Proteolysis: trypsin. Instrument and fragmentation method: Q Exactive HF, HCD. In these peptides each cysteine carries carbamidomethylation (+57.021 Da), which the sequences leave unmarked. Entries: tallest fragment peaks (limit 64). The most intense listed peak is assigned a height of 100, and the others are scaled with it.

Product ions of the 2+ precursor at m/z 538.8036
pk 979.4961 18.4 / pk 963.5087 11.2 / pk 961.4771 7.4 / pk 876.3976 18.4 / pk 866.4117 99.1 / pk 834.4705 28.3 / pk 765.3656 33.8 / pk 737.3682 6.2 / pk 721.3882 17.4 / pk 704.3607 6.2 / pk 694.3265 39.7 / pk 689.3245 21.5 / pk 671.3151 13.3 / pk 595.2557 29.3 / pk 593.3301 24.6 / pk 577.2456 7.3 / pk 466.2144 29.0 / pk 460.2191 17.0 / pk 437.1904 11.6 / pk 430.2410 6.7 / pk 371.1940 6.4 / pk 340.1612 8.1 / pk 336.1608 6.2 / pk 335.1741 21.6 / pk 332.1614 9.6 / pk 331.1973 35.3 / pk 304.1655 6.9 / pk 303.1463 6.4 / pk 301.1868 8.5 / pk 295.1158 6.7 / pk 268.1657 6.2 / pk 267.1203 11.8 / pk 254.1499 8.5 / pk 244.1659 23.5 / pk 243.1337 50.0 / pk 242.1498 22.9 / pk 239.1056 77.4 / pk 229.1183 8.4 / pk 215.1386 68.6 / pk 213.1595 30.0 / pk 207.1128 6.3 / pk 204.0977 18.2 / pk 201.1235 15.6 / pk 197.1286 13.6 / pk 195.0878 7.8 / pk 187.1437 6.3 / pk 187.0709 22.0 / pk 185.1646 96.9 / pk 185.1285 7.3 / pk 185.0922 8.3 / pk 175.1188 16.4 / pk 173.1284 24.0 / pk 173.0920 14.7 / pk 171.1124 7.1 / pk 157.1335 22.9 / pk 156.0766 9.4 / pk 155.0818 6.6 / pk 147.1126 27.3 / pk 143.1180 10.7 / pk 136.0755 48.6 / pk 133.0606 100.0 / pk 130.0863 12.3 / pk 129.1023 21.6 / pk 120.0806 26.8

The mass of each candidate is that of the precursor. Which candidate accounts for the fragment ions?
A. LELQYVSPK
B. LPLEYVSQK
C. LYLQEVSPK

A (LELQYVSPK). b and y ions matched to peaks: 8 for A, 2 for B and 4 for C.

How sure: 0.99
Fragment annotation:
* 215.1386 = a2
* 243.1337 = b2
* 136.0755 = Imm-Y
* 331.1973 = y3
* 834.4705 = y7
* 147.1126 = y1
* 593.3301 = y5
* 244.1659 = y2
* 129.1023 = y1-H2O
* 721.3882 = y6
* 130.0863 = y1-NH3
* 963.5087 = y8
* 371.1940 = ELQ internal
* 704.3607 = y6-NH3